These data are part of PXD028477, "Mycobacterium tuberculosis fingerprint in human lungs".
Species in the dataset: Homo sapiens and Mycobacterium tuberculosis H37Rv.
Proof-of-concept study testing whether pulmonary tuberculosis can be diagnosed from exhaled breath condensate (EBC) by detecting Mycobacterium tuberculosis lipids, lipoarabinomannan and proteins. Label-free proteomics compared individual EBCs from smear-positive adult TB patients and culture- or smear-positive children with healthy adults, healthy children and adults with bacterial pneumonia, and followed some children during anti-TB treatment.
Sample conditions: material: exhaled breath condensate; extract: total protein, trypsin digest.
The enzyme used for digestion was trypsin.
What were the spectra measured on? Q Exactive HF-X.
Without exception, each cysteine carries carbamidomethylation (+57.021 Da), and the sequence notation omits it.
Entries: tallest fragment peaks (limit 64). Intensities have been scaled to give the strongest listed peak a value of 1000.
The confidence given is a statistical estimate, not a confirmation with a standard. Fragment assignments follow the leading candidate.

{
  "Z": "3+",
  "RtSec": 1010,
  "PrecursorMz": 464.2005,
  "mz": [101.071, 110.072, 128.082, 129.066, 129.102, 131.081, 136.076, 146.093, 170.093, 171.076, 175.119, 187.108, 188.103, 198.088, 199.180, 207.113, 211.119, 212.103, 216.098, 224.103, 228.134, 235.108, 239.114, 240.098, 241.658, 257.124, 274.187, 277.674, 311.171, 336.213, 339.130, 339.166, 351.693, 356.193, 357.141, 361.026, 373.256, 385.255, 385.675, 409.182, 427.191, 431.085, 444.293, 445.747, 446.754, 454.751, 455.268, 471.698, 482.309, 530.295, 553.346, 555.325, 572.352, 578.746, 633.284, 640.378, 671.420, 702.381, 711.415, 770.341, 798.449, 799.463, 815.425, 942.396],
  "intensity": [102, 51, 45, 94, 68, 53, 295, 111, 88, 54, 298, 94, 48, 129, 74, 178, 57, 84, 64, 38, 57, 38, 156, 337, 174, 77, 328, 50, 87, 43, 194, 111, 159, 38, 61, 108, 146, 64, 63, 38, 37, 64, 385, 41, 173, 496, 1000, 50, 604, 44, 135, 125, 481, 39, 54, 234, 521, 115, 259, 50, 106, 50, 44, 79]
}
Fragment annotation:
- 175.119: y1
- 274.187: y2
- 633.284: y5
- 770.341: y6
- 385.675: y6²⁺
- 942.396: y8
- 471.698: y8²⁺
- 578.746: y10²⁺
- 235.108: b2
- 207.113: a2
- 110.072: immonium H
- 136.076: immonium Y
Proposed sequence: AYDVGN[+0.9840]HEDDVR (confidence 0.70)